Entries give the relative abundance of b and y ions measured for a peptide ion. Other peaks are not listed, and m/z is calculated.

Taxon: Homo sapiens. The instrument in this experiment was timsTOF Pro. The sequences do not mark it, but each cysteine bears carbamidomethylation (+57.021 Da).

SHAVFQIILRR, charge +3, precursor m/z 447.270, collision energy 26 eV
225.10; 27% "b2"
296.14; 16% "b3"
331.22; 15% "y2"
335.74; 17% "y5++"
395.20; 15% "b4"
444.30; 9% "y3"
473.30; 23% "y7++"
522.84; 24% "y8++"
542.27; 25% "b5"
557.39; 8% "y4"
558.36; 100% "y9++"
626.89; 6% "y10++"
670.33; 6% "b6"
670.47; 8% "y5"
783.41; 9% "b7"
798.53; 11% "y6"
945.60; 6% "y7"

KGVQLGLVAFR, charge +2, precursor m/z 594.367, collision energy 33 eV
285.19; 19% "b3"
322.19; 30% "y2"
393.22; 14% "y3"
413.25; 9% "b4"
492.29; 28% "y4"
526.33; 31% "b5"
583.36; 20% "b6"
605.38; 29% "y5"
662.40; 100% "y6"
696.44; 29% "b7"
775.48; 51% "y7"
795.51; 19% "b8"
866.55; 20% "b9"
903.54; 53% "y8"
1002.61; 16% "y9"
1013.61; 8% "b10"
1059.63; 16% "y10"

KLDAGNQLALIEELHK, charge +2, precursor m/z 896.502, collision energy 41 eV
284.17; 99% "y2"
357.21; 76% "b3"
397.26; 100% "y3"
485.27; 49% "b5"
526.30; 78% "y4"
599.31; 63% "b6"
655.34; 99% "y5"
727.37; 76% "b7"
768.43; 41% "y6"
881.51; 90% "y7"
911.49; 38% "b9"
952.55; 60% "y8"
1024.58; 60% "b10"
1193.69; 35% "y10"
1266.71; 75% "b12"
1364.75; 15% "y12"
1395.75; 19% "b13"

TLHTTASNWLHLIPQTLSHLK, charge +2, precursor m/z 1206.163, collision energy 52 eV
352.20; 95% "b3"
453.25; 41% "b4"
484.29; 63% "y4"
554.29; 16% "b5"
597.37; 54% "y5"
698.42; 51% "y6"
712.36; 83% "b7"
826.41; 63% "b8"
826.48; 32% "y7"
923.53; 100% "y8"
1012.48; 69% "b9"
1036.61; 58% "y9"
1125.57; 65% "b10"
1149.70; 53% "y10"
1286.76; 65% "y11"
1375.71; 83% "b12"
1399.84; 60% "y12"
1488.80; 15% "b13"

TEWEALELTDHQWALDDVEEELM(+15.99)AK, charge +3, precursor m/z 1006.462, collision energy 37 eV
231.10; 52% "b2"
417.18; 97% "b3"
478.27; 23% "y4"
546.22; 41% "b4"
607.31; 52% "y5"
617.26; 40% "b5"
654.31; 65% "y11++"
689.82; 45% "y12++"
730.34; 36% "b6"
736.35; 17% "y6"
846.89; 55% "y14++"
855.89; 37% "b14++"
859.38; 35% "b7"
865.40; 79% "y7"
912.43; 57% "b15++"
915.42; 35% "y15++"
964.47; 28% "y8"
969.95; 18% "b16++"
972.47; 17% "b8"
972.94; 51% "y16++"
1023.46; 38% "y17++"
1027.46; 100% "b17++"
1073.52; 80% "b9"
1076.99; 77% "b18++"
1079.49; 60% "y9"
1080.00; 32% "y18++"
1144.52; 52% "y19++"
1188.54; 8% "b10"
1194.52; 26% "y10"
1201.07; 76% "y20++"
1236.58; 65% "y21++"
1301.10; 36% "y22++"
1307.60; 47% "y11"
1325.60; 58% "b11"
1327.10; 30% "b22++"
1378.64; 48% "y12"
1394.14; 58% "y23++"
1453.66; 8% "b12"

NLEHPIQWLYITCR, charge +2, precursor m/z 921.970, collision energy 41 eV
436.20; 42% "y3"
494.24; 61% "b4"
549.28; 63% "y4"
704.37; 63% "b6"
712.34; 100% "y5"
825.43; 51% "y6"
832.43; 45% "b7"
1011.51; 34% "y7"
1018.51; 11% "b8"
1139.57; 11% "y8"
1252.65; 83% "y9"
1349.70; 37% "y10"
1407.74; 24% "b11"

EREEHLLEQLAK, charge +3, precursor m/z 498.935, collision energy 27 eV
341.15; 50% "b5++"
397.69; 76% "b6++"
518.76; 56% "b8++"
544.24; 66% "b4"
582.79; 100% "b9++"
588.34; 45% "y5"
674.85; 31% "b11++"
681.30; 54% "b5"
814.50; 67% "y7"
907.46; 8% "b7"